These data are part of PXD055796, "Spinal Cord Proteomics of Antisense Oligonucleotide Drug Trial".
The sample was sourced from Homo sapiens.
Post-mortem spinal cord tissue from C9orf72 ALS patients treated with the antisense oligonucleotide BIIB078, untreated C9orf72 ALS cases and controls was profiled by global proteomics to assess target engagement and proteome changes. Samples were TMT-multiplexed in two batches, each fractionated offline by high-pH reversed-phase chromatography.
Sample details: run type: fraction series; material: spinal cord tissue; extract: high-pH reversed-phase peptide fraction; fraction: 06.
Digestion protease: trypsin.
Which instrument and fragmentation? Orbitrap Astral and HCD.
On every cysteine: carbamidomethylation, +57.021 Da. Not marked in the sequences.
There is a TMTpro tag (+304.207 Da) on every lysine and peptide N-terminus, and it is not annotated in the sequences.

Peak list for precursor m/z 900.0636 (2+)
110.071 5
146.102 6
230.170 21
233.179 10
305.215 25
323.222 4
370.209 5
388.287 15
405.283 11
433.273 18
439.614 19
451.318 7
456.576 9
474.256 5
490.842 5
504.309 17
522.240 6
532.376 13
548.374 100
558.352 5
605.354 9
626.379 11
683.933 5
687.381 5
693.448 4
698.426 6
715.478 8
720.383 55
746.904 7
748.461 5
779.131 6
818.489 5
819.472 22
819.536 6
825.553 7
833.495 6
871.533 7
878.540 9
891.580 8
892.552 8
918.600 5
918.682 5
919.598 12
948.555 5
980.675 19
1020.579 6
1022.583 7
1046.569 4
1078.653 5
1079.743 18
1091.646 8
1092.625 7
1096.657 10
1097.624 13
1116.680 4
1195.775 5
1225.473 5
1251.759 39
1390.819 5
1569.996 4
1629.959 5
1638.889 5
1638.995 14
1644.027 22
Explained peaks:
y1	451.318
y2	548.374
y3	980.675
y4	1079.743
y7²⁺	683.933
b1	433.273
b2	504.309
b3	605.354
b4	720.383
b6	1251.759
b6²⁺	626.379
a1	405.283
internal-VK	532.376
tag ion	305.215
Best candidate: QATDVKPK
ID confidence: confident, 99%
Elemental formula: C62[13C]21H142N14[15N]6O22
Intensity explained: 47%
Cleavages seen: 7 of 7
From protein: Microtubule-associated protein 1B (MAP1B, P46821)
Protein's organism: Homo sapiens
Observed mass: 1798.113 Da
Order taken from the database: none